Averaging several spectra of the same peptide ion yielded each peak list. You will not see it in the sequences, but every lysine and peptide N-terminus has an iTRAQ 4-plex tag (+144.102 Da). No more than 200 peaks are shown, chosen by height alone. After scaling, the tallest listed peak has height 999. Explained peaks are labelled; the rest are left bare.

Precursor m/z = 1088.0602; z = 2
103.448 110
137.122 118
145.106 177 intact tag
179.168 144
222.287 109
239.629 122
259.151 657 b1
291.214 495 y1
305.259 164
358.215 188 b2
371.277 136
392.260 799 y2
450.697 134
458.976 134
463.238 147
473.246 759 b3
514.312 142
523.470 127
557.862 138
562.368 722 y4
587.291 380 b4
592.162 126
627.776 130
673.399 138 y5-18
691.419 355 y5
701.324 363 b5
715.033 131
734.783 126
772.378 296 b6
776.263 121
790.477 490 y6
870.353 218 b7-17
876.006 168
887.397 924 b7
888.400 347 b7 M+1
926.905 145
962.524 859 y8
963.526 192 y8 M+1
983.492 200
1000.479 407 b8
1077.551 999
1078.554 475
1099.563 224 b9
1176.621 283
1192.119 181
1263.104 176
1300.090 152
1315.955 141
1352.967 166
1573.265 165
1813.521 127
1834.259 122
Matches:
1. NVDNNADLVNGDVEGLTK	99%
Modified residues: only the fixed ones
Explained intensity: 61%
Backbone bonds with an ion: 15 of 17

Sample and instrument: Sample species: Plasmodium falciparum. Which fragmentation method? HCD.